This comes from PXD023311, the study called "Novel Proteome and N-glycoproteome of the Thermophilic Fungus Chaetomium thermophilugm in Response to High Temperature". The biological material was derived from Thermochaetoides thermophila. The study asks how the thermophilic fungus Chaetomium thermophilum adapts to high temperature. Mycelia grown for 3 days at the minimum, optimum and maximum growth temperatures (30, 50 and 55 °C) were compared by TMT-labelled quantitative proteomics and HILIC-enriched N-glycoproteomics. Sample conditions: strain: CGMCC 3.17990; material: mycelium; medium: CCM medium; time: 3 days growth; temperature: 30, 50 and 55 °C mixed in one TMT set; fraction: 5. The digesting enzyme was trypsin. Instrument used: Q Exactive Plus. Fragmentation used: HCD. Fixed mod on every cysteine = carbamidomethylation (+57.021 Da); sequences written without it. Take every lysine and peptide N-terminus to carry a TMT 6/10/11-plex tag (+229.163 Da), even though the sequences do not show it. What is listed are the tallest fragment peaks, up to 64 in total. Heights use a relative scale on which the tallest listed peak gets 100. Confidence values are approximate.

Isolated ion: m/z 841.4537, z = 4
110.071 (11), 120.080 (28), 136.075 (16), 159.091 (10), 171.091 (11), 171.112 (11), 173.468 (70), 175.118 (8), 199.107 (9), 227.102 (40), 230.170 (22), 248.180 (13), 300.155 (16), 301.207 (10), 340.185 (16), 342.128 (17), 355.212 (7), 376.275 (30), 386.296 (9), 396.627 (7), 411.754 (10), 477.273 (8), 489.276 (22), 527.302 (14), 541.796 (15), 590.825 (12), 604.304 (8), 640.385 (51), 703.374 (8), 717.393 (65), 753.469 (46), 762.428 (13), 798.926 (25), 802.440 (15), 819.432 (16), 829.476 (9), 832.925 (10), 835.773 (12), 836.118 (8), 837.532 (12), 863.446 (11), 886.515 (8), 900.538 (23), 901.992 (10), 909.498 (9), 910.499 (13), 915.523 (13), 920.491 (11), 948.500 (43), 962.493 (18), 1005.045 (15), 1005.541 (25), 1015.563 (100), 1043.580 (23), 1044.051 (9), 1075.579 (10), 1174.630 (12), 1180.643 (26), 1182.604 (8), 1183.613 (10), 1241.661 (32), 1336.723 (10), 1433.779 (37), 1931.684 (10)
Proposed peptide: APEILFDPEIIGLEYPGVHQIVVDSINR
Estimated probability: 0.90
Other contenders: none in contention
Theoretical neutral mass: 3361.8125 Da
Precursor mass error: -8.0 ppm
Intensity explained: 68%
Bond coverage: 21 of 27
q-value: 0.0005
Protein's organism: Chaetomium thermophilum
Fragment assignments:
110.071 11 imm. H
120.080 28 imm. F
136.075 16 imm. Y
159.091 10 unassigned
171.091 11 unassigned
171.112 11 IG internal
173.468 70 unassigned
175.118 8 y1
199.107 9 PE-CO internal
227.102 40 PE internal
230.170 22 tag ion
248.180 13 unassigned
300.155 16 GLE internal
301.207 10 b1
340.185 16 PEI internal
342.128 17 DPE internal
355.212 7 unassigned
376.275 30 unassigned
386.296 9 unassigned
396.627 7 unassigned
411.754 10 unassigned
477.273 8 unassigned
489.276 22 y4
527.302 14 b3
541.796 15 unassigned
590.825 12 y10^2
604.304 8 y5
640.385 51 b4
703.374 8 y6
717.393 65 y13^2
753.469 46 b5
762.428 13 unassigned
798.926 25 y14^2
802.440 15 y7
819.432 16 unassigned
829.476 9 unassigned
832.925 10 unassigned
835.773 12 unassigned
836.118 8 unassigned
837.532 12 unassigned
863.446 11 y15^2
886.515 8 unassigned
900.538 23 b6
901.992 10 unassigned
909.498 9 unassigned
910.499 13 unassigned
915.523 13 y8
920.491 11 unassigned
948.500 43 y17^2
962.493 18 unassigned
1005.045 15 y18^2
1005.541 25 y18^2 isotope
1015.563 100 b7
1043.580 23 y9
1044.051 9 unassigned
1075.579 10 unassigned
1174.630 12 y21^2
1180.643 26 y10
1182.604 8 unassigned
1183.613 10 unassigned
1241.661 32 b9
1336.723 10 y12
1433.779 37 y13
1931.684 10 unassigned